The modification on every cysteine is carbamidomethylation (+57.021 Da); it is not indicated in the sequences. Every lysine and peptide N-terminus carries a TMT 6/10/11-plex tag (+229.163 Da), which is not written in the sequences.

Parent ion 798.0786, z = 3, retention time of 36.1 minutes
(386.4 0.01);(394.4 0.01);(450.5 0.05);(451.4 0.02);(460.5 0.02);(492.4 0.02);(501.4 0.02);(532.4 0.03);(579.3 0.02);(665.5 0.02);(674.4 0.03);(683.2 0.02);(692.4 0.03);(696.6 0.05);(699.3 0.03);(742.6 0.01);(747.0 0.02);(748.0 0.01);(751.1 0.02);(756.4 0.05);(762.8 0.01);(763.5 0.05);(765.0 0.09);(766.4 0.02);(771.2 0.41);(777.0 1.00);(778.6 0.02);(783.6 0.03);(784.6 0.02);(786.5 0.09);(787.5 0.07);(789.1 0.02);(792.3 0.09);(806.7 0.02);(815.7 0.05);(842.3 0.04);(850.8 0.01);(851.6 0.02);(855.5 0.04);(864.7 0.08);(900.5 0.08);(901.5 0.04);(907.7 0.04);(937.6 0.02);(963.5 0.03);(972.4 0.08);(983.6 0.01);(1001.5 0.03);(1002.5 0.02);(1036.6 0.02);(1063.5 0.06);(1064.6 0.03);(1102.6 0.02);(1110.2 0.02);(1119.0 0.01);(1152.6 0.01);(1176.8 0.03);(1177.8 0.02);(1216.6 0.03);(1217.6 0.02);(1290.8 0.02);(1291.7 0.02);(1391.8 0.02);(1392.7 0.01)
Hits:
1. DTPMLLYLNTHTALEQM[Oxidation]R	99%
Molecular formula: C101[13C]4H171N26[15N]O32S2 | Calculated mass: 2391.2129 Da | Intensity explained: 28% | Backbone bonds with an ion: 9 of 17 | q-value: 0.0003 | Protein: Polyribonucleotide 5'-hydroxyl-kinase Clp1 (CLP1, Q92989) | Organism: Homo sapiens | Residues whose order the peaks leave open: D1-L6, N9-T10, Q16-R18
Ions assigned: y4 = 579.3, y5 = 692.4, b10 2+ = 696.6, y6 = 763.5, b11 2+ = 765.0, parent-H2O 3+ = 792.3, b12 2+ = 815.7, y7 = 864.7, b6 = 900.5, b6 isotope = 901.5, b14 2+ = 907.7, b15 2+ = 972.4, y8 = 1001.5, y8 isotope = 1002.5, b7 = 1063.5, b7 isotope = 1064.6, b8 = 1176.8, b8 isotope = 1177.8, y10 = 1216.6, y10 isotope = 1217.6

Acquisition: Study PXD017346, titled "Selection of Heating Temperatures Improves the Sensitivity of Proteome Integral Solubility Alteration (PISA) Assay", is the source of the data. In terms of species, the sample is from Homo sapiens. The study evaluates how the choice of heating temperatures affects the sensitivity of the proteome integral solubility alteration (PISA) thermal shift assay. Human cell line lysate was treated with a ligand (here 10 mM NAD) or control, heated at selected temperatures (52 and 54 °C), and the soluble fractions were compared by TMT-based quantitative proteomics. The sample: material: cell line lysate. Peptides were produced with trypsin as the protease. MS/MS on Orbitrap Fusion, fragmentation by CID. Fragment tolerance: 0.5 m/z.